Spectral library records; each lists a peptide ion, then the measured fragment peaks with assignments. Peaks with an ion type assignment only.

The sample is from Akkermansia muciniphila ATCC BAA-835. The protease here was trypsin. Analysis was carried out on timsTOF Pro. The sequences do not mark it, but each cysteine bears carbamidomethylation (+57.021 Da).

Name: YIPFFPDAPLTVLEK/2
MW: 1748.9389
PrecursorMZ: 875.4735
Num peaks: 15
245.129 4 int PF
249.162 4 a2
277.154 3 b2
389.237 2 y3
392.195 8 int PFF
488.308 2 y4
521.275 3 b4
668.339 9 b5
675.312 1 int PFFPDA
793.943 3 y14^2
794.444 4 y14^2 isotope
799.484 3 y7
1082.603 9 y10
1229.683 3 y11
1473.793 100 y13
Chance of being right: 0.99

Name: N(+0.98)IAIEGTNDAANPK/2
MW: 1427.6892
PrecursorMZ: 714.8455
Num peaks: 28
201.125 2 a2
229.121 9 b2
244.167 5 y2
300.156 28 b3
314.172 5 int AIE
358.211 17 y3
385.242 13 a4
413.237 18 b4
429.245 5 y4
508.741 2 y10^2
542.280 14 b5
591.784 5 y12-18^2
615.313 2 y6
700.350 4 b7
705.836 11 precursor-18^2
729.351 8 y7
814.398 4 b8
830.394 9 y8
869.415 4 y9-18
870.392 4 y9-17
887.411 45 y9
998.455 2 y10-18
999.443 5 y10-17
1016.461 52 y10
1129.543 20 y11
1200.583 11 y12
1201.596 4 y12 isotope
1428.696 100 precursor
Chance of being right: 0.90

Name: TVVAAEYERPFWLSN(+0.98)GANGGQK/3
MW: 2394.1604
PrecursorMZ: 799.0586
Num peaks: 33
300.192 13 b3
343.234 2 a4
371.192 2 int VAAE
371.228 16 b4
389.208 2 y4
417.194 6 y9^2
424.255 4 b5-18
442.266 18 b5
543.308 3 a6
566.771 4 y11^2
571.306 8 b6
574.285 5 y6
623.813 2 b11-17^2
631.315 10 y7
688.831 7 y13^2
746.341 20 y8
793.384 2 precursor-17^3
825.419 10 b14^2
833.371 41 y9
1019.508 3 b9
1039.486 3 y19-18^2
1089.023 3 y20-18^2
1132.548 3 y11
1449.711 27 b12
1532.748 14 y14
1562.794 7 b13
1661.802 16 y15
1824.852 29 y16
1953.905 36 y17
2024.947 41 y18
2095.983 43 y19
2195.047 100 y20
2395.157 94 precursor
Chance of being right: 0.99

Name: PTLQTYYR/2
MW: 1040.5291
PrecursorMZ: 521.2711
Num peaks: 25
199.108 1 b2
242.150 1 int LQ
294.182 7 b3-18
312.192 3 b3
321.158 5 y2-17
338.182 3 y2
343.198 2 int TLQ
393.176 1 int QTY
412.256 2 a4
440.249 6 b4
484.217 1 y3-17
501.245 11 y3
512.268 3 precursor-18^2
541.297 2 b5
585.264 2 y4-17
602.292 37 y4
686.346 2 b6-18
704.357 1 b6
712.341 2 y5-18
713.323 10 y5-17
730.350 54 y5
826.410 4 y6-17
843.434 60 y6
944.481 46 y7
1041.534 100 precursor
Chance of being right: 0.99

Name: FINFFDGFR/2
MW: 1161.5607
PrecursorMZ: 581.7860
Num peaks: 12
233.161 9 a2
261.160 7 b2
375.197 24 b3
451.704 6 y7^2
494.232 25 y4
573.269 4 precursor-17^2
624.283 4 y5-17
641.301 60 y5
771.339 5 y6-17
788.368 20 y6
885.385 12 y7-17
902.414 100 y7
Chance of being right: 0.95

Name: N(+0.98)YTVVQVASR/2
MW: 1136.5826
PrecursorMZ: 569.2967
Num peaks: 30
251.102 21 a2
262.149 2 y2
279.098 13 b2
327.203 4 int VVQ
333.184 6 y3
352.146 2 a3
362.134 27 b3-18
380.144 24 b3
428.250 2 int TVVQ
432.256 18 y4
451.218 6 a4
461.202 14 b4-18
479.211 6 b4
511.782 2 y9^2
542.299 2 y5-18
543.286 5 y5-17
550.281 7 a5
560.273 4 b5-18
560.311 51 y5
578.280 5 b5
641.376 2 y6-18
642.357 3 y6-17
659.381 100 y6
706.341 3 b6
741.420 1 y7-17
758.448 43 y7
805.403 3 b7
841.476 2 y8-18
859.497 44 y8
1004.544 4 y9-18
Chance of being right: 0.99